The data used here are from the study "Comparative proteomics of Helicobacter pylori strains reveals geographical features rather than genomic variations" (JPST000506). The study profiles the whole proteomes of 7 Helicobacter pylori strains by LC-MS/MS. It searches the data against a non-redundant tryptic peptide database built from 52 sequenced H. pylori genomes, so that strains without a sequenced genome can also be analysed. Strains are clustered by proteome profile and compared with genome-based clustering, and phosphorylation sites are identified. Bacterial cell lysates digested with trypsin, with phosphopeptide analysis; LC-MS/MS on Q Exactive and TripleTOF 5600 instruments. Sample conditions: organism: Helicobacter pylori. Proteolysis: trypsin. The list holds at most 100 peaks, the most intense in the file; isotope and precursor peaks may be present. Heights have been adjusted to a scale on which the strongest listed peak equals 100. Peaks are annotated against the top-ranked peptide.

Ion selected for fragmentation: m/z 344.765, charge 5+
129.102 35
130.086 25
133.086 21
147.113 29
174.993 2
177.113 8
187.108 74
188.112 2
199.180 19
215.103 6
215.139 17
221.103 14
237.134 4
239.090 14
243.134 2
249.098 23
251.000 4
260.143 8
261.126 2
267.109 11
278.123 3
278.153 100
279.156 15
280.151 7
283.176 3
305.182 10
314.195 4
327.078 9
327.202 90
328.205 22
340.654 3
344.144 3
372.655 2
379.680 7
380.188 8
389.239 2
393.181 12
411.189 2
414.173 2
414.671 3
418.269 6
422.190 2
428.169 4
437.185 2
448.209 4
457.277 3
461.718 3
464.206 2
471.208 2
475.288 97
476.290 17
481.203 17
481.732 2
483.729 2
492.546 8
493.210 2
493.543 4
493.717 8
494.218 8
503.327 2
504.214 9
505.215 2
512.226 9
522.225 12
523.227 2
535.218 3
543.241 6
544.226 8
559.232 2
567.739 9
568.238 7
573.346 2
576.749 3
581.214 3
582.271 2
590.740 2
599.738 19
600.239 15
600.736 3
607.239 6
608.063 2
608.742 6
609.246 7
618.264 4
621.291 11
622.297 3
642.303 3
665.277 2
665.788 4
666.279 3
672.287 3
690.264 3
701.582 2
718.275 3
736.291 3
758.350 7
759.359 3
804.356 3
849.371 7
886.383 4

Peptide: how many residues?
The peptide is 14 residues long.

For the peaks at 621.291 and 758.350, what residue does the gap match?
Peak-to-peak difference 137.059; matches histidine (H), residue mass 137.059.

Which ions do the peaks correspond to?
278.153 = y(2); 129.102 = y(1)-H2O; 147.113 = y(1); 130.086 = y(1)-NH3; 199.180 = a(2); 481.203 = int(HVED); 279.156 = y(2) 13C; 522.225 = y(4); 393.181 = y(3); 621.291 = y(5); 504.214 = y(4)-H2O; 260.143 = y(2)-H2O; 379.680 = y(6)++; 758.350 = y(6); 448.209 = y(7)++; 622.297 = y(5) 13C; 344.144 = int(VED); 759.359 = y(6) 13C; 261.126 = y(2)-NH3; 505.215 = y(4)-H2O 13C; 523.227 = y(4) 13C; 481.732 = b(8)++; 483.729 = y(8)++

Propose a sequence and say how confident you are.
IIEHM(+15.99)NAHHVEDMK (0.99)

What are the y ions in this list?
y1, y2, y3, y4, y5, y6, y7 and y8.

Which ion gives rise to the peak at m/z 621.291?
m/z 621.291 represents y(5), namely the last 5 residues (VEDMK), charge 1+.

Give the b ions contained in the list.
b8.